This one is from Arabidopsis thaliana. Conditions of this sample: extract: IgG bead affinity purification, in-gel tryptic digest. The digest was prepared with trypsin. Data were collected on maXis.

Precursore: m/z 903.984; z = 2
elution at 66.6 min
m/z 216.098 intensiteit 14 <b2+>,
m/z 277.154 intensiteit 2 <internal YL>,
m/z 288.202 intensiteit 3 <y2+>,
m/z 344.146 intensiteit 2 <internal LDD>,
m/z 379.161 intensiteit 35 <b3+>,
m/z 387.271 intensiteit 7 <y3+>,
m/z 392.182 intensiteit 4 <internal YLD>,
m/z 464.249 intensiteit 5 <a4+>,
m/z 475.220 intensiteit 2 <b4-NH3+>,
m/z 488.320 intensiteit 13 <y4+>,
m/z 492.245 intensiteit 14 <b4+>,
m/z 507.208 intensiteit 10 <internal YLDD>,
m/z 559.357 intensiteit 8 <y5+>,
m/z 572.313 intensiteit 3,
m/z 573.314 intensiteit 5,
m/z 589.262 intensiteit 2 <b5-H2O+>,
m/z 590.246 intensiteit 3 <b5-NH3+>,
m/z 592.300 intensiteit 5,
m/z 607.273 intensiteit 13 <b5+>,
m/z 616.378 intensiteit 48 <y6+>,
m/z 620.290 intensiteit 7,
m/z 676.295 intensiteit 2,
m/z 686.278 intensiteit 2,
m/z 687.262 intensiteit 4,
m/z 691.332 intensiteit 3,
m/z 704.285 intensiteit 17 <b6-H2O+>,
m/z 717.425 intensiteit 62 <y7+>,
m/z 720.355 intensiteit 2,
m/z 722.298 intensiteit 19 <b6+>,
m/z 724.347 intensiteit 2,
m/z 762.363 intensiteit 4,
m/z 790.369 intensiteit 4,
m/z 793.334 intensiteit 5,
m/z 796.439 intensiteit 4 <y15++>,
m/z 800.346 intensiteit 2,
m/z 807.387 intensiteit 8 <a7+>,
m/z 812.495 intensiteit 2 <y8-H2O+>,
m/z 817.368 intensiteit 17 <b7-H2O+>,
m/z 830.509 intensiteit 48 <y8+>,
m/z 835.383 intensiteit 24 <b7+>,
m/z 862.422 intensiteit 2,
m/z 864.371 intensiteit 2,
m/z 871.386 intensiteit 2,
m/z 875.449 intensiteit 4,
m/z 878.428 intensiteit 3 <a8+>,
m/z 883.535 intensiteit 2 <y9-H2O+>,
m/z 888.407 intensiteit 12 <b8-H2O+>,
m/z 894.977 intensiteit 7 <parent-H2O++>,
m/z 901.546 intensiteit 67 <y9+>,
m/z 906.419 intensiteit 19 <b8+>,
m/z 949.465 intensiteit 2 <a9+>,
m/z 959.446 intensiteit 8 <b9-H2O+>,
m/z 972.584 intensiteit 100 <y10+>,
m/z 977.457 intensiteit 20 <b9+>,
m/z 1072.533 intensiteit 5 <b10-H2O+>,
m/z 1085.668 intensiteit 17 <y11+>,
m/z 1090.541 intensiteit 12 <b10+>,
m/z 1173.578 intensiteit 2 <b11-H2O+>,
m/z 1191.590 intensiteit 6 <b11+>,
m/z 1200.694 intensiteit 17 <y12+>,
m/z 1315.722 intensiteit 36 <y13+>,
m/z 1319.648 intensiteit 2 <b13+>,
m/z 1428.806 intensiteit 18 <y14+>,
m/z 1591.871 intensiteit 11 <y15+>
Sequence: SQYLDDIAALTGATVIR
Match probability: 0.99
PTMs: none; Chemical formula: C79H131N21O27; Matched intensity: 93%; Cleavages seen: 14 of 16; Order taken from the database: S1-Q2, I16-R17